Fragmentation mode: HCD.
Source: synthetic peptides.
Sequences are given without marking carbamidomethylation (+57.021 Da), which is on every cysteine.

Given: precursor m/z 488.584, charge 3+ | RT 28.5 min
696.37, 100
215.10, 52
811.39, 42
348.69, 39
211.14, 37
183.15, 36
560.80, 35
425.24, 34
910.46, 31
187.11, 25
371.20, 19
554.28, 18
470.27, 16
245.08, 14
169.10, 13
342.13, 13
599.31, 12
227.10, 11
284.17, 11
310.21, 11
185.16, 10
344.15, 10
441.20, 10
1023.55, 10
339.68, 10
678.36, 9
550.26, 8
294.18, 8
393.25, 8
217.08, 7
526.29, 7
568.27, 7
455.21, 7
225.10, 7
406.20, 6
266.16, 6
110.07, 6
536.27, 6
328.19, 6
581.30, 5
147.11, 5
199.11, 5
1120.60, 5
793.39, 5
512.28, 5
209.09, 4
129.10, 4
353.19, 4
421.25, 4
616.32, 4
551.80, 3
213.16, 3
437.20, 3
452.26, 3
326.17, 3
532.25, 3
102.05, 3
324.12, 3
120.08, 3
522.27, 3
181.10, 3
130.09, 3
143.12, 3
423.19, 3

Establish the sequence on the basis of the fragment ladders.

The precursor at m/z 488.584 with charge 3+ has a neutral mass of 1462.730 Da.

The y ladder begins at 19.018 (water plus a proton) and is read from the C-terminus:
y1 147.11: +128.09 = K
y2 284.17: +137.06 = H
y3 371.20: +87.03 = S
y4 470.27: +99.07 = V
y5 599.31: +129.04 = E
y6 696.37: +97.06 = P
y7 811.39: +115.02 = D
y8 910.46: +99.07 = V
y9 1023.55: +113.09 = L/I
y10 1120.60: +97.05 = P
Intact peptide (MH+) less the final y ion: 343.14 = an unassigned stretch

b series, N-terminal residue first, counted from a proton (1.007):
b2 215.10: +214.09 = a gap (could be D + V, in either order)
b3 344.15: +129.05 = E
b4 441.20: +97.05 = P
b5 554.28: +113.08 = L/I

Partial sequence: [gap 214.09]EPLVDPEVSHK. L = Leu or Ile.

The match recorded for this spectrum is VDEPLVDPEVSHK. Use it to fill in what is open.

VD accounts for the 214.09 gap (calc. 214.095).
Whole peptide: calculated 1462.730 Da, measured 1462.730.

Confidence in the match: 0.99
Peaks accounted for: {"y1": 147.11, "y2": 284.17, "y3": 371.20, "y4": 470.27, "y5": 599.31, "y6": 696.37, "y6(2+)": 348.69, "y7": 811.39, "y7(2+)": 406.20, "y8": 910.46, "y9": 1023.55, "y9(2+)": 512.28, "y10": 1120.60, "y10(2+)": 560.80, "b2": 215.10, "b3": 344.15, "b4": 441.20, "b5": 554.28, "y1-H2O": 129.10, "y1-NH3": 130.09, "y2-H2O": 266.16, "y3-H2O": 353.19, "y4-H2O": 452.26, "y5-H2O": 581.30, "y6-H2O": 678.36, "y6-H2O(2+)": 339.68, "y7-H2O": 793.39, "y10-H2O(2+)": 551.80, "y11-H2O(2+)": 616.32, "b4-H2O": 423.19, "b5-H2O": 536.27, "a2": 187.11, "a5": 526.29, "PL-CO internal": 183.15, "LV-CO internal": 185.16, "EP-CO internal": 199.11, "EP-H2O internal": 209.09, "PL internal": 211.14, "LV internal": 213.16, "DE-CO internal": 217.08, "SH internal": 225.10, "EP internal": 227.10, "DE internal": 245.08, "PLV internal": 310.21, "DEP-H2O internal": 324.12, "PEV internal": 326.17, "LVD internal": 328.19, "DEP internal": 342.13, "PLVD internal": 425.24, "DEPL internal": 455.21, "PEVSH internal": 550.26, "imm. E": 102.05, "imm. H": 110.07}